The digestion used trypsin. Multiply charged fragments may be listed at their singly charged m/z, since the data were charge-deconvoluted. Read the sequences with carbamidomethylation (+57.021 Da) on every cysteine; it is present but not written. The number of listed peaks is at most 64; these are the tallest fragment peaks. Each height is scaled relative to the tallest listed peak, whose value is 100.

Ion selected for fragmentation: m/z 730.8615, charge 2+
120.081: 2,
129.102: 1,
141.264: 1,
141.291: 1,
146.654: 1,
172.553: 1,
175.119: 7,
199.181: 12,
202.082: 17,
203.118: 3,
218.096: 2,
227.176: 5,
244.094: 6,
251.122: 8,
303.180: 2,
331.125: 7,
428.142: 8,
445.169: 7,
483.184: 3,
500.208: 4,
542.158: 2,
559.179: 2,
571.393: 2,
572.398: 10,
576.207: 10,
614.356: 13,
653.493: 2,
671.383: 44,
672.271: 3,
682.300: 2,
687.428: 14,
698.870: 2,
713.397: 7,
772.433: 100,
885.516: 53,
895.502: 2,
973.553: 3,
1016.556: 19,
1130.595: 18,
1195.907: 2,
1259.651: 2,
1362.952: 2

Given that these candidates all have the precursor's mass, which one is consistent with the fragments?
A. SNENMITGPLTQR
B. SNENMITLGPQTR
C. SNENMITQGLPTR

A. Matched b and y ion counts: 13 for A, 11 for B and 11 for C.

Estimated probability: 0.99
Fragment matches:
* 175.12 = y1
* 202.08 = b2
* 244.09 = int. NE
* 303.18 = y2
* 331.13 = b3
* 428.14 = b4-NH3
* 445.17 = b4
* 559.18 = b5-NH3
* 576.21 = b5
* 614.36 = y5
* 671.38 = y6
* 672.27 = b6-NH3
* 772.43 = y7
* 885.52 = y8
* 1016.56 = y9
* 1130.60 = y10
* 1259.65 = y11